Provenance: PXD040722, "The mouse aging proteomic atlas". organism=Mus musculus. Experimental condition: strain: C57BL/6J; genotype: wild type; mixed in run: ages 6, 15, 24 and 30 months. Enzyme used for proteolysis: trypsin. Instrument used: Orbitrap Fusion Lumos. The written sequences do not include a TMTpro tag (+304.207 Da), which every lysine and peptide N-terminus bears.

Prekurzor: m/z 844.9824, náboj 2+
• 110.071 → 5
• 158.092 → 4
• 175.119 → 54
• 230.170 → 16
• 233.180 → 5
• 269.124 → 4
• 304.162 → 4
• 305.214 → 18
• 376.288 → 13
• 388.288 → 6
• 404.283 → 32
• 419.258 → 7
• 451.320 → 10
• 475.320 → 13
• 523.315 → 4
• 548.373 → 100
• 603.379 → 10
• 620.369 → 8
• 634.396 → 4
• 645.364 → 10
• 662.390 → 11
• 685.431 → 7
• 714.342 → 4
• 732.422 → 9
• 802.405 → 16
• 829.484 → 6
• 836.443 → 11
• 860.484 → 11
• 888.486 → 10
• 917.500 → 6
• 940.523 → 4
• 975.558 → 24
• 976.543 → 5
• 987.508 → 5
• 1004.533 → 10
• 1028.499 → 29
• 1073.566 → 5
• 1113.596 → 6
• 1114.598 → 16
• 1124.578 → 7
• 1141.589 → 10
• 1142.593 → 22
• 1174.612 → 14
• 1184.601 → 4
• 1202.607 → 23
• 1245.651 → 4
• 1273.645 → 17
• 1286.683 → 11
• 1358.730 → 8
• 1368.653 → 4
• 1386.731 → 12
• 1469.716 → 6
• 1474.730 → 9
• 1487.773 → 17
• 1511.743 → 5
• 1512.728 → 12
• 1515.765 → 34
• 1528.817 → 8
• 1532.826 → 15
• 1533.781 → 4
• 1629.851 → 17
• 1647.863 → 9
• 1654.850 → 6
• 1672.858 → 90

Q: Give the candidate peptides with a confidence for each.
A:
1. VAQEQGSHPK, high, 99%

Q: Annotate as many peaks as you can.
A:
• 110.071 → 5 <immonium H>
• 158.092 → 4 <?>
• 175.119 → 54 <?>
• 230.170 → 16 <?>
• 233.180 → 5 <?>
• 269.124 → 4 <?>
• 304.162 → 4 <?>
• 305.214 → 18 <tag ion>
• 376.288 → 13 <a1>
• 388.288 → 6 <?>
• 404.283 → 32 <b1>
• 419.258 → 7 <?>
• 451.320 → 10 <y1>
• 475.320 → 13 <b2>
• 523.315 → 4 <?>
• 548.373 → 100 <y2>
• 603.379 → 10 <b3>
• 620.369 → 8 <?>
• 634.396 → 4 <?>
• 645.364 → 10 <?>
• 662.390 → 11 <?>
• 685.431 → 7 <y3>
• 714.342 → 4 <?>
• 732.422 → 9 <b4>
• 802.405 → 16 <?>
• 829.484 → 6 <y5>
• 836.443 → 11 <?>
• 860.484 → 11 <b5>
• 888.486 → 10 <?>
• 917.500 → 6 <b6>
• 940.523 → 4 <y6-NH3>
• 975.558 → 24 <?>
• 976.543 → 5 <a7>
• 987.508 → 5 <b7-NH3>
• 1004.533 → 10 <b7>
• 1028.499 → 29 <?>
• 1073.566 → 5 <?>
• 1113.596 → 6 <a8>
• 1114.598 → 16 <?>
• 1124.578 → 7 <?>
• 1141.589 → 10 <b8>
• 1142.593 → 22 <?>
• 1174.612 → 14 <?>
• 1184.601 → 4 <?>
• 1202.607 → 23 <?>
• 1245.651 → 4 <?>
• 1273.645 → 17 <?>
• 1286.683 → 11 <?>
• 1358.730 → 8 <?>
• 1368.653 → 4 <?>
• 1386.731 → 12 <?>
• 1469.716 → 6 <?>
• 1474.730 → 9 <?>
• 1487.773 → 17 <?>
• 1511.743 → 5 <?>
• 1512.728 → 12 <?>
• 1515.765 → 34 <?>
• 1528.817 → 8 <?>
• 1532.826 → 15 <?>
• 1533.781 → 4 <?>
• 1629.851 → 17 <?>
• 1647.863 → 9 <?>
• 1654.850 → 6 <?>
• 1672.858 → 90 <?>

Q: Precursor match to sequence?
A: The mass error is 0.0 ppm, as the calculated m/z is 844.9824.

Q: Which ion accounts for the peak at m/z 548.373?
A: The peak at m/z 548.373 is y2: the last 2 residues (PK), charge 1+.